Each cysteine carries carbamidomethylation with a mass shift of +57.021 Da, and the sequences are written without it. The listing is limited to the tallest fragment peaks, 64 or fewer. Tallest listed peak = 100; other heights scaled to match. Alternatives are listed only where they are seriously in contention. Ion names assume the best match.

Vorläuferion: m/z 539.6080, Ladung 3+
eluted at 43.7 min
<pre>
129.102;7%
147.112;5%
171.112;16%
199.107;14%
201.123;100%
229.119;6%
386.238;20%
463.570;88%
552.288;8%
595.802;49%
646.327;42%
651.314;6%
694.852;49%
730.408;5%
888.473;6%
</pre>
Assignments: y1 (147.11) | y4 (386.24) | y7 (730.41) | y9 (888.47) | y12²⁺ (552.29) | y13²⁺ (595.80) | y14²⁺ (646.33) | y15²⁺ (694.85) | y15³⁺ (463.57) | b2 (229.12) | y1-H2O (129.10) | a2 (201.12) | int PT-CO (171.11) | int PT (199.11)
Candidate peptides:
#1 DLPTSGSASASKEPAAK | 99%
Monoisotopic mass: 1615.8053 Da | Mass error: -2.0 ppm | Explained intensity: 99% | Protein's organism: Pseudomonas putida

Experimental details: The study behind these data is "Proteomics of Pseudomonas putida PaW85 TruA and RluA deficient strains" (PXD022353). Source species: Pseudomonas putida KT2440. Conditions of this sample: strain: PaW85 (KT2440 isogenic); material: whole cells; genotype: rluA deletion; medium: M9 glucose + casamino acids; time: mid-log phase. The protein sample was treated with trypsin for digestion. Mass spectrometer: LTQ Orbitrap XL.